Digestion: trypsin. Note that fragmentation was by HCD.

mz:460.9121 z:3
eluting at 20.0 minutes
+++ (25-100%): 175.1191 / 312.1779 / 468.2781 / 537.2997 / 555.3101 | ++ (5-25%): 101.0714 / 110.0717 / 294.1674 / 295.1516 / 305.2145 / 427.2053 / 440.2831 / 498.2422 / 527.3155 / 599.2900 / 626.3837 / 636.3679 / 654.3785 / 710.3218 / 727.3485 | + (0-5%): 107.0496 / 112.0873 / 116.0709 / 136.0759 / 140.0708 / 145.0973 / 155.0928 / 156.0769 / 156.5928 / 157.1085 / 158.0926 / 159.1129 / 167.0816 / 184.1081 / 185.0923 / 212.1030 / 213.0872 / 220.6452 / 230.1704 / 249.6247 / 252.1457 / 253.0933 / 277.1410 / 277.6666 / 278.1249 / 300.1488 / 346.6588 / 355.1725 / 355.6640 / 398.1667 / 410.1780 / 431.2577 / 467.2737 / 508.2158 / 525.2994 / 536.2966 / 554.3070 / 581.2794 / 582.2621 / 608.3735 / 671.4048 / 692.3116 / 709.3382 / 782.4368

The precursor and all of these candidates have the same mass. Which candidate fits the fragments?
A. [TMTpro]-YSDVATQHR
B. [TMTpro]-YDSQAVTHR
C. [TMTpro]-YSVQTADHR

Option C, [TMTpro]-YSVQTADHR. Ion types: b and y; matched: 5 for A, 4 for B and 13 for C.

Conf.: 99%
Peak assignments: 101.07 is imm Q; 110.07 is imm H; 112.09 is imm R-NH3; 136.08 is imm Y; 156.59 is y2++; 157.11 is y1-H2O; 158.09 is y1-NH3; 175.12 is y1; 249.62 is y4++; 253.09 is internal DH; 294.17 is y2-H2O; 295.15 is y2-NH3; 300.15 is y5++; 305.21 is whole tag; 312.18 is y2; 355.17 is y6-H2O++; 355.66 is y6-NH3++; 410.18 is y3-NH3; 427.21 is y3; 440.28 is a1; 468.28 is b1; 498.24 is y4; 527.32 is a2; 537.30 is b2-H2O; 555.31 is b2; 581.28 is y5-H2O; 582.26 is y5-NH3; 599.29 is y5; 626.38 is a3; 636.37 is b3-H2O; 654.38 is b3; 709.34 is y6-H2O; 710.32 is y6-NH3; 727.35 is y6; 782.44 is b4